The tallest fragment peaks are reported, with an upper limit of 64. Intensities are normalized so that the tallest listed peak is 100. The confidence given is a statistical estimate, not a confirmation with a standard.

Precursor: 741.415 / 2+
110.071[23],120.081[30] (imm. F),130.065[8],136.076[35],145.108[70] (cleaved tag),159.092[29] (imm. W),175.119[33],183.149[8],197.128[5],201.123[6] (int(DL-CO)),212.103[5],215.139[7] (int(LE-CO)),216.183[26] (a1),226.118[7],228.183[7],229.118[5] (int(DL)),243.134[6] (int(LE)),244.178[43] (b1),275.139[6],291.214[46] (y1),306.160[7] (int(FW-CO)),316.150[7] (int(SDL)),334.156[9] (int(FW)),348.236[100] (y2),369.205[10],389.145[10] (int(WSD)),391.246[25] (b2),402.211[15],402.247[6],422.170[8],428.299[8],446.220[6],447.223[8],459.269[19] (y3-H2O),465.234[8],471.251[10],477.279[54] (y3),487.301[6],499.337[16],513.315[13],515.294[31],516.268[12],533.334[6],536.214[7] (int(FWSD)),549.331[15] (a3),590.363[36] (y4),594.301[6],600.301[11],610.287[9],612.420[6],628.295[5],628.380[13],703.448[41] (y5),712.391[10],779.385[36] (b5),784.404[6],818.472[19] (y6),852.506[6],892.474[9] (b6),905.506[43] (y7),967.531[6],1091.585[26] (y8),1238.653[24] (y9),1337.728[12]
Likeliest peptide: (itraq4)-VFWSDLLEGK(itraq4)
P(correct): 99%
Lower-ranked matches: none close
Theoretical neutral mass: 1480.8170 Da
Explained intensity: 66%
Observed mass: 1480.815 Da

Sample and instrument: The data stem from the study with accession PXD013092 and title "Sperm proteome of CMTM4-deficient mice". The origin of the sample is Mus musculus. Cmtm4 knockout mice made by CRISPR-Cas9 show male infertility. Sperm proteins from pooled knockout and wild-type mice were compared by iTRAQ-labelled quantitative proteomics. Sample conditions: material: sperm; itraq mix: Cmtm4 knockout and wild type. Protease for the digest: trypsin. The mass spectrometer used for acquisition was Q Exactive.